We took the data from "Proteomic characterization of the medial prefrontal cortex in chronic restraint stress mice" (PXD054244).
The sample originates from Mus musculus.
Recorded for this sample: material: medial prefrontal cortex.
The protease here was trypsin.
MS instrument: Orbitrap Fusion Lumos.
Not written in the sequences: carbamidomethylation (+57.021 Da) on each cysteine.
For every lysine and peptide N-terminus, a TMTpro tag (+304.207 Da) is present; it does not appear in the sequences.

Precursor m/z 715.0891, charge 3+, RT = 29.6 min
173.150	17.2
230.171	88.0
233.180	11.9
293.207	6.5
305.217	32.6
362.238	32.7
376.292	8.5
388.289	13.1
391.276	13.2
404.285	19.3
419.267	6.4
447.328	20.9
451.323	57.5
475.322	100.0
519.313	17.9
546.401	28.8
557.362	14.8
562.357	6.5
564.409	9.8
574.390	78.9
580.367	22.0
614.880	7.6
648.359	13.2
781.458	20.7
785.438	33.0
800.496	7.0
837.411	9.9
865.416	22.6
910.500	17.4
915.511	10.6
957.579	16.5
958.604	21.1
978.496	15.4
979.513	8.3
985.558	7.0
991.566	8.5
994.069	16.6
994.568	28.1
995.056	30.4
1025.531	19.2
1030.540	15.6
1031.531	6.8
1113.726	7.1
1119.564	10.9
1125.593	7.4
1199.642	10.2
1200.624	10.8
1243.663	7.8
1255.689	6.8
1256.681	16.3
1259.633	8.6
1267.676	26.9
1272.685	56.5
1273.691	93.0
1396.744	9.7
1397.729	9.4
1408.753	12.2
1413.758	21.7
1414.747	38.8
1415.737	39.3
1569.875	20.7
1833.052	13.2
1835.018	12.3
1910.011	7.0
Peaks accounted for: 451.323 y1; 580.367 y2; 1113.726 y4; 557.362 y4++; 614.880 y5++; 1569.875 y8; 785.438 y8++; 362.238 b1; 475.322 b2; 574.390 b3; 800.496 b5; 915.511 b6; 1030.540 b7; 562.357 y2-H2O; 447.328 a2; 546.401 a3; 305.217 intact tag
Possible peptides: {"GLVPEDDTKEK": 0.99}
Chemical formula: C76[13C]21H162N16[15N]6O30
Calculated monoisotopic mass: 2142.2354 Da
Precursor error: +4.7 ppm
Share of listed intensity explained: 36%
Backbone bonds with an ion: 8 of 10
Observed mass: 2142.245 Da
Stretches of unproven order: P4-E5, T8-K9
Likely interfering peptide: VDEGCLK (2+, m/z 714.91): 519.313 b2; 564.409 y2; 648.359 b3; 781.458 y4; 910.500 y5; 978.496 b6; 1025.531 y6